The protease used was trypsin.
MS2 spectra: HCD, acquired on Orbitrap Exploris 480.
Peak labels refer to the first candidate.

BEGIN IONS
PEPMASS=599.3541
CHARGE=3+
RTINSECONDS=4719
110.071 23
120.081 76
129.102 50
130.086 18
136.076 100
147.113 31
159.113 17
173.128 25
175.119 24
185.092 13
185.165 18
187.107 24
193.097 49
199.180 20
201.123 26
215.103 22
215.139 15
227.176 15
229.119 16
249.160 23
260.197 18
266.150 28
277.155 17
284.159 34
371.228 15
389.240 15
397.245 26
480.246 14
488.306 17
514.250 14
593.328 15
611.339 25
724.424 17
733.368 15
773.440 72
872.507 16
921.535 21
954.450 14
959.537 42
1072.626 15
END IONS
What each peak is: y1-H2O (129.102) | y1-NH3 (130.086) | y1 (147.113) | a2 (187.107) | b2 (215.103) | y2 (260.197) | int(PSV-H2O) (266.150) | int(PSV) (284.159) | y3-H2O (371.228) | y3 (389.240) | int(IPSV) (397.245) | y4 (488.306) | b6-H2O (593.328) | b6 (611.339) | b7 (724.424) | y7 (773.440) | y8 (872.507) | y9 (959.537) | y10 (1072.626)
Best match: VDIPSVILSVGDIVEIK - 99%
Elemental formula: C82H142N18O26
Calculated mass: 1795.0343 Da
Precursor mass error: +3.5 ppm
Backbone bonds with an ion: 10 of 16
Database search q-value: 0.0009
Observed mass: 1795.040 Da
Order not fixed by the main ion series: V1-D2, I3-V6, G11-I13